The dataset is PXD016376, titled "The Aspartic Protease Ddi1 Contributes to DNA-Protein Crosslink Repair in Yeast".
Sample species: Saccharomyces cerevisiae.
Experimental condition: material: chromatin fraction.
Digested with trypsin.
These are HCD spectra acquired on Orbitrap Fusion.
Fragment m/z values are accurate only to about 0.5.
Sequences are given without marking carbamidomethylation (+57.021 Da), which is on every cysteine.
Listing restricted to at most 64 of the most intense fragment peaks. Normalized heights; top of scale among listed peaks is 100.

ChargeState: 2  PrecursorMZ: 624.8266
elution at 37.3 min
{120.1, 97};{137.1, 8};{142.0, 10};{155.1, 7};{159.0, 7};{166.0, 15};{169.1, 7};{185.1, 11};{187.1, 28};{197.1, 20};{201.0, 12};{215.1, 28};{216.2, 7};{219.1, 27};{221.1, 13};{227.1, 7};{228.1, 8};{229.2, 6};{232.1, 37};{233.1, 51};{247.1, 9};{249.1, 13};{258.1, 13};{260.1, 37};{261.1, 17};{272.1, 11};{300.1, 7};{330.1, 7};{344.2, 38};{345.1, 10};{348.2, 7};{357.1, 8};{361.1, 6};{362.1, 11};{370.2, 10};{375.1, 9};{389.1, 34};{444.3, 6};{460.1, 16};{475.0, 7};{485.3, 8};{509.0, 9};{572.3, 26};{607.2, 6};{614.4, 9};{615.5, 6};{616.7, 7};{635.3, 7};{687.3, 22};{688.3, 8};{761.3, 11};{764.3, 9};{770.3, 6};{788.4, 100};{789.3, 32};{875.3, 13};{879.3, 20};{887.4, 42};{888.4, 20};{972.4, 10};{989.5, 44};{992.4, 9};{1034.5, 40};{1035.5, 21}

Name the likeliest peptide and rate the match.
LTFVTDTNTAR(+10) (confidence 0.99)

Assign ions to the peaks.
imm. F (120.1), y1 (185.1), a2 (187.1), b2-H2O (197.1), b2 (215.1), b3-H2O or y6++ (344.2), y3 (357.1), b3 (362.1), y5 (572.3), y6 (687.3), y6 iso1 (688.3), y7-H2O (770.3), y7 (788.4), y7 iso1 (789.3), b8-NH3 (875.3), y8 (887.4), y8 iso1 (888.4), y9 (1034.5), y9 iso1 (1035.5)

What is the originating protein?
Putative zinc metalloproteinase YIL108W (YIL108W, P40483), residues 70 to 80.

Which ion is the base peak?
m/z 788.4 is y7: the last 7 residues (TDTNTAR), charge 1+.

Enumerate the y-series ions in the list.
y1, y3, y5, y6, y7, y8 and y9.

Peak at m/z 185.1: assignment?
m/z: 185.1 | Ion: y1 | Description: the last residue (R), charge 1+